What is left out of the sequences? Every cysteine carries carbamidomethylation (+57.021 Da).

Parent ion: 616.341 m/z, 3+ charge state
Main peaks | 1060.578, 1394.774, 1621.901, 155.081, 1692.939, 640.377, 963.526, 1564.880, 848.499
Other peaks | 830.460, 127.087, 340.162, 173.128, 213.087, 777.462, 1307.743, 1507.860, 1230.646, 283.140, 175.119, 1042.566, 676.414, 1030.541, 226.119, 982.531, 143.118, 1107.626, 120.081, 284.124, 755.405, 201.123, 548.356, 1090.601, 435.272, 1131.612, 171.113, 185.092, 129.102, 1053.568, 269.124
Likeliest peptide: [Delta:H(2)C(2)]-AGAGGISSLPVRDPLPSAR (90%)
Calculated mass: 1846.0061 Da | Neutral mass: 1846.001 Da | Stretches of unproven order: A1-G2, S8-L9, P10-R12, P14-A18
Annotated peaks:
127.087  a2
143.118  internal GI-CO
155.081  b2
171.113  internal GI
173.128  internal IS-CO
175.119  y1
185.092  internal PS
201.123  internal IS
213.087  internal DP
226.119  b3
283.140  b4
340.162  b5
640.377  y6
755.405  y7
1090.601  y10-NH3
1107.626  y10
1307.743  y12
1394.774  y13
1507.860  y14
1564.880  y15
1621.901  y16
1692.939  y17

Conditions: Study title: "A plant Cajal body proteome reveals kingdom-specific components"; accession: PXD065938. The sample derives from Nicotiana benthamiana. Recorded for this sample: material: leaf nuclear fractions and isolated Cajal bodies; extract: fluorescence-activated sorted nuclei and particles, crosslink reversed; method: label-free, Orbitrap Exploris 480, top20 HCD; pooled peak list. Proteolysis was carried out with trypsin. Processing: isotope clusters collapsed and converted to charge 1; other peaks left as measured.